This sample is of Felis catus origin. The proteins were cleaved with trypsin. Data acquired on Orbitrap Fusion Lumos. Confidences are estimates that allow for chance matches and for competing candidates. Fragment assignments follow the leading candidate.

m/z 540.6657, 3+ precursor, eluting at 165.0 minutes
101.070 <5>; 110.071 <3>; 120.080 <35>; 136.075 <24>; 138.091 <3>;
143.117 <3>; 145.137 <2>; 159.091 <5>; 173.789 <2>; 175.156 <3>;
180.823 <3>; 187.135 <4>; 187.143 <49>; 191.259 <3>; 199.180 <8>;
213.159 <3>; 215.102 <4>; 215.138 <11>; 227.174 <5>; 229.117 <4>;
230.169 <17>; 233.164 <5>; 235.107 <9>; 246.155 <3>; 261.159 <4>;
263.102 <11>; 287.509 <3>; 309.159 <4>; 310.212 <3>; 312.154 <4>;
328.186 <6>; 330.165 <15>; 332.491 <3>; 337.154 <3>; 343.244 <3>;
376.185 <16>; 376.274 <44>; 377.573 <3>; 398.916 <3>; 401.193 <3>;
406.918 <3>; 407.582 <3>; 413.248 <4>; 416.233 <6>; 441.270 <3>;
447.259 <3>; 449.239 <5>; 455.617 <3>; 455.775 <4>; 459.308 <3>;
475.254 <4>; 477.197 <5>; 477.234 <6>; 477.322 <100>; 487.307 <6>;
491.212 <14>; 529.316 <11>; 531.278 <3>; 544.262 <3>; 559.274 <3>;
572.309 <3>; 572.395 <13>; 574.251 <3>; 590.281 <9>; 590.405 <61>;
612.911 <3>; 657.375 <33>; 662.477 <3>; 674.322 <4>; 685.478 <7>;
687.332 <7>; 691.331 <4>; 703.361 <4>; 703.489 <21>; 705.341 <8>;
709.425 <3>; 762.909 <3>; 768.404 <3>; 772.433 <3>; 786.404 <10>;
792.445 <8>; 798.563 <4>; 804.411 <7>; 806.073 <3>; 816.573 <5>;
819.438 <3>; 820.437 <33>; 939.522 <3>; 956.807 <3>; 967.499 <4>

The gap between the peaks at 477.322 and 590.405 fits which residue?
The distance between the peaks is 113.083, which fits the residue mass of leucine or isoleucine (L/I), 113.084.

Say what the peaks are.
{"120.080": "Imm-F", "187.143": "a2", "199.180": "LL-28 internal", "213.159": "VL internal", "215.102": "DV internal", "215.138": "b2", "227.174": "LL internal", "229.117": "LD internal", "230.169": "whole tag", "233.164": "FI-28 internal", "235.107": "DF-28 internal", "261.159": "FI internal", "263.102": "DF internal", "312.154": "b3-18", "328.186": "IDV internal", "330.165": "b3", "343.244": "y4-18(2+)", "376.185": "LDF internal", "376.274": "y1", "441.270": "IDVL internal", "449.239": "a4", "459.308": "y2-18", "475.254": "FIDV internal", "477.234": "b4", "477.322": "y2", "491.212": "DFID internal", "572.309": "b5-18", "572.395": "y3-18", "590.405": "y3", "685.478": "y4-18", "687.332": "b6-18", "703.489": "y4", "705.341": "b6", "786.404": "b7-18", "798.563": "y5-18", "804.411": "b7", "816.573": "y5"}

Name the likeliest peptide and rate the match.
TLDFIDVLLLTK[+229.1629] (prob. 0.99)

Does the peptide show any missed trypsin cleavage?
None present.

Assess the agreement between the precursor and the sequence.
The mass error is +0.3 ppm, as the calculated m/z is 540.6656.

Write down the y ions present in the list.
y1, y2, y3, y4 and y5.

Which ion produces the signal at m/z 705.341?
That's b6 at m/z 705.341, in other words the first 6 residues (TLDFID), charge 1+.